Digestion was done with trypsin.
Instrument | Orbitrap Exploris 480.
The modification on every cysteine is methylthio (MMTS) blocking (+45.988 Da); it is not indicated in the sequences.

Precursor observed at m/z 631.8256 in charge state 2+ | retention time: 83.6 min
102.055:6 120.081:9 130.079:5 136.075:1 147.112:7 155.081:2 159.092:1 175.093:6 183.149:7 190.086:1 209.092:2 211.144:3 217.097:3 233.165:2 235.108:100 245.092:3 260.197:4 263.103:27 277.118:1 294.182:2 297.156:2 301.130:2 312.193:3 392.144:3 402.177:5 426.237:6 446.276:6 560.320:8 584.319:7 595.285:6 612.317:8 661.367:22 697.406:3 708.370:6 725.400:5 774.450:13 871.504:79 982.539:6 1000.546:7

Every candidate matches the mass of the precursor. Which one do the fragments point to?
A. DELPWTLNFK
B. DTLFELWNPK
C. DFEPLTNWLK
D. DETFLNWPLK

C.

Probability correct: 99%
Fragment matches:
235.11  a2+
871.50  y7+
263.10  b2+
661.37  y5+
774.45  y6+
120.08  imm F
612.32  int PLTNW
560.32  y4+
147.11  y1+
1000.55  y8+
183.15  int PL-CO
982.54  y8-H2O+
102.06  imm E
426.24  int PLTN
446.28  y3+
725.40  int PLTNWL
402.18  int TNW
260.20  y2+
312.19  int PLT
392.14  b3+
211.14  int PL
245.09  b2-H2O+
301.13  int NW
294.18  int PLT-H2O
277.12  int FE
159.09  imm W